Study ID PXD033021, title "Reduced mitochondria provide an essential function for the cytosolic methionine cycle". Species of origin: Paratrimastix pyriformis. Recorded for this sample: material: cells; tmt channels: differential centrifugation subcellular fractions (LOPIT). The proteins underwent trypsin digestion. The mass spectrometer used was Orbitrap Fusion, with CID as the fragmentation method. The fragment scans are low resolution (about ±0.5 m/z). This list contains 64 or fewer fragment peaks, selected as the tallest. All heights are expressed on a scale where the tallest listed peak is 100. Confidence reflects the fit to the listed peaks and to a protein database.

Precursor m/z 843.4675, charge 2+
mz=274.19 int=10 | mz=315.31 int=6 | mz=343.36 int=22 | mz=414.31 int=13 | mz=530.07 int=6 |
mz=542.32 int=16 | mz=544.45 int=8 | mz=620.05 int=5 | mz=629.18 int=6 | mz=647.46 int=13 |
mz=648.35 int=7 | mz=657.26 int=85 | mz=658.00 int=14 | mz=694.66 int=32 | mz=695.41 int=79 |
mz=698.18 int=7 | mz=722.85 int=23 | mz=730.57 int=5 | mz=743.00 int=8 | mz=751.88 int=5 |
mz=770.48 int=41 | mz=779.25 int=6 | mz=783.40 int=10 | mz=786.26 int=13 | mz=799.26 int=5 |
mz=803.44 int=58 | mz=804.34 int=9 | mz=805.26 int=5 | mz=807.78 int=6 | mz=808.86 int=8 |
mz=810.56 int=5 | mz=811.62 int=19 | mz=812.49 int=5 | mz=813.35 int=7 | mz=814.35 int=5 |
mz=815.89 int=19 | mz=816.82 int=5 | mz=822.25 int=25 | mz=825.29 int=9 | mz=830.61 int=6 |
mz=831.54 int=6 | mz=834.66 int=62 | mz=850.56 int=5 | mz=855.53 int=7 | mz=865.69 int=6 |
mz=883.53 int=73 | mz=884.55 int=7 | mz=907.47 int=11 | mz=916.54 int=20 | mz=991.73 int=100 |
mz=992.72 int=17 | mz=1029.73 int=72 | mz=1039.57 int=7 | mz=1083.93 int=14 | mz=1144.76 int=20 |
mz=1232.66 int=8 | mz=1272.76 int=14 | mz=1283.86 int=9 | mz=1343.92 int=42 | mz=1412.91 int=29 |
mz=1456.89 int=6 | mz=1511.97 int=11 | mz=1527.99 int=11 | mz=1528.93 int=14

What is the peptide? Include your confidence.
1. (tmt)-LAQDIIPSSEEVR	almost certain

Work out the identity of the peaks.
y2 274.19
y7 803.44
y8 916.54
y9 1029.73
y10 1144.76
y11 1272.76
y12 1343.92
b1 343.36
b2 414.31
b3 542.32
b4 657.26
b5 770.48
b6 883.53
b10 1283.86
b11 1412.91
b12 1511.97
b6-H2O 865.69
a1 315.31
a6 855.53
p-H2O 2+ 834.66
y7 isotope 804.34
b6 isotope 884.55

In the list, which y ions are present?
y2, y7, y8, y9, y10, y11 and y12.

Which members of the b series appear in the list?
b1, b2, b3, b4, b5, b6, b10, b11 and b12.

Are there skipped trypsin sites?
No missed sites.